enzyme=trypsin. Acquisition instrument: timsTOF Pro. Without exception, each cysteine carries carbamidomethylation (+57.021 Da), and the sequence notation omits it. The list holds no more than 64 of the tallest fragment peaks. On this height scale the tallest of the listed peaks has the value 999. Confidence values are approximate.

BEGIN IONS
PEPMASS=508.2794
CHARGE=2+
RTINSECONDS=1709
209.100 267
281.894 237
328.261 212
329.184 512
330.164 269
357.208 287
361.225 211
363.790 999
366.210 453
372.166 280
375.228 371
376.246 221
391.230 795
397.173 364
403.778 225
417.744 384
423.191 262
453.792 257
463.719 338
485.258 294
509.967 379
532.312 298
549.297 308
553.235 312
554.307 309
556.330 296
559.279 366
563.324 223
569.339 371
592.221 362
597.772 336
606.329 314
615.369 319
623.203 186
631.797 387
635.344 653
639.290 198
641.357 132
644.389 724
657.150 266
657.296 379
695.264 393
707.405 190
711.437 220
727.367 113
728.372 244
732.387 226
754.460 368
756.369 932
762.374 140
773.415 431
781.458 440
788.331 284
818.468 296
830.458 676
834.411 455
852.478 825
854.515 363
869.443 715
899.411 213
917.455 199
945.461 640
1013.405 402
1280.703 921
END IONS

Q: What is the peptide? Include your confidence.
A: YAHIGDVIK (0.99)

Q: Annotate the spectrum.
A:
644.389,y6
781.458,y7
391.230,y7^2+
852.478,y8
372.166,b3
485.258,b4
657.296,b6
756.369,b7
869.443,b8
417.744,y8-H2O^2+
639.290,b6-H2O
728.372,a7

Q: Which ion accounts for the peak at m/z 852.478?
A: Peak m/z 852.478 -> y8: the last 8 residues (AHIGDVIK), charge 1+.

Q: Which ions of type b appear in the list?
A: b3, b4, b6, b7 and b8.

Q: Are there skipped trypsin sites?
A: None.